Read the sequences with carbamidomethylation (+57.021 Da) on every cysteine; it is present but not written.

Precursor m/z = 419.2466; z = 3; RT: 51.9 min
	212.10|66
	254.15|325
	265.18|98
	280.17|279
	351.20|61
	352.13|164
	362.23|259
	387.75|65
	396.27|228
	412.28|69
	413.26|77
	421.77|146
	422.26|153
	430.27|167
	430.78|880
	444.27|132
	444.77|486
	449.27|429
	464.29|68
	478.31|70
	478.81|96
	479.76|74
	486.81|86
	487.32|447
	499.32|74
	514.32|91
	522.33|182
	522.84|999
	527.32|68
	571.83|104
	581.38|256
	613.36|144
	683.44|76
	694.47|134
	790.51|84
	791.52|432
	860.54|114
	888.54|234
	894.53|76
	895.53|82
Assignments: 265.18 = y2 +NK[Label:2H(4)], 362.23 = y3 +P, 449.27 = y4 +S, 581.38 = y5 +K[Label:2H(4)], 694.47 = y6 +L, 791.52 = y7 +P, 396.27 = y7++, 479.76 = y8++ +S[Phospho], 571.83 = y10++ +AI, 387.75 = y7-NH3++, 860.54 = y8-H3PO4, 430.78 = y8-H3PO4++, 487.32 = y9-H3PO4++, 522.84 = y10-H3PO4++, 464.29 = b5-H3PO4, 212.10 = PN internal, 352.13 = AIS[Phospho] internal
Plausible peptides:
1) IAIS[Phospho]PLK[Label:2H(4)]SPNK[Label:2H(4)] | 99%
Modifications: phosphorylation on S4, a SILAC label on K7 and a SILAC label on K11; Monoisotopic mass: 1254.7189 Da; Intensity explained: 60%; Cleavages seen: 8 of 10; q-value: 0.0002; From protein: Protein lin-54 homolog (LIN54, Q6MZP7); Protein positions: 307-317; Order not shown by the fragments: A2-I3, N10-K11

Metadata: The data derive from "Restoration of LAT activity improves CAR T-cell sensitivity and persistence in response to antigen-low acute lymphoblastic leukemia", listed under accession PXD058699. The sample was obtained from Homo sapiens. Conditions of this sample: strain: Jurkat (CD22BBz CAR clone) co-incubated with NALM6; material: cells; time: 15 min co-incubation; extract: phosphopeptides (TiO2 and Fe-NTA enrichment); fraction: high pH fraction 5. The peptides come from proteins digested with trypsin. Mass spectrometer Q Exactive HF-X, fragmentation HCD.